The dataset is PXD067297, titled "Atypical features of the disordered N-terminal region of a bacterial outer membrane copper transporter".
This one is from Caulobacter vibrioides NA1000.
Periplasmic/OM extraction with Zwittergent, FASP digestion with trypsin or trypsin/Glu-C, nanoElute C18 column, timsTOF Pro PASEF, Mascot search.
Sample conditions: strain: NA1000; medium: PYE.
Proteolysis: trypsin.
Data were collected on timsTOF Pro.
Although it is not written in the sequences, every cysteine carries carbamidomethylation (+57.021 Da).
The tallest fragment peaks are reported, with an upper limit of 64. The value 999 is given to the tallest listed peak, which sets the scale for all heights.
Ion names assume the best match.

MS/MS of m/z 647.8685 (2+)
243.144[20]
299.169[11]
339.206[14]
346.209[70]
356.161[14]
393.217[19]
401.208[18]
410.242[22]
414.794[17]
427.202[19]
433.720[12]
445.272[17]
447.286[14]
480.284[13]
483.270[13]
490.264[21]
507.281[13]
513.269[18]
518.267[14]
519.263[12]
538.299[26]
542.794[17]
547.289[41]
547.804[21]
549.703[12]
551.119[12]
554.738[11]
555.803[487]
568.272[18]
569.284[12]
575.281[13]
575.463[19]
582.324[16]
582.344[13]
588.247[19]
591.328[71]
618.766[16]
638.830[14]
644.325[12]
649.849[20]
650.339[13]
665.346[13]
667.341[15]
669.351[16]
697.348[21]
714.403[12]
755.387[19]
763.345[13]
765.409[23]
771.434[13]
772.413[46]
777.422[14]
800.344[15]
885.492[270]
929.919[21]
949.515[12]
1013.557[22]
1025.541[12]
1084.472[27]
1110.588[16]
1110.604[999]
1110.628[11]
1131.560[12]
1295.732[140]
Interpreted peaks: 346.209 y4, 445.272 y5 +V, 582.344 y6 +H, 772.413 y7 +W[+3.9949], 885.492 y8 +L, 1013.557 y9 +Q, 507.281 y9^2, 1110.604 y10 +P, 555.803 y10^2, 591.328 y11^2 +A, 410.242 b4, 949.515 b8, 755.387 y7-17, 547.289 y10-17^2, 393.217 b4-17, 299.169 internal-VGAA, 339.206 internal-PQL, 569.284 internal-QLW[+3.9949]H, 765.409 internal-PQLW[+3.9949]HV
Call: IAPQLW[+3.9949]HVGAAK (fairly confident)
Mods: oxidation to kynurenine on W6
Calculated monoisotopic mass: 1293.7194 Da
Bonds covered: 8 of 11
From protein: Old yellow enzyme (OYE)-family NADH:flavin oxidoreductase (CCNA_02213, A0A0H3C8H7)
Precursor neutral mass: 1293.722 Da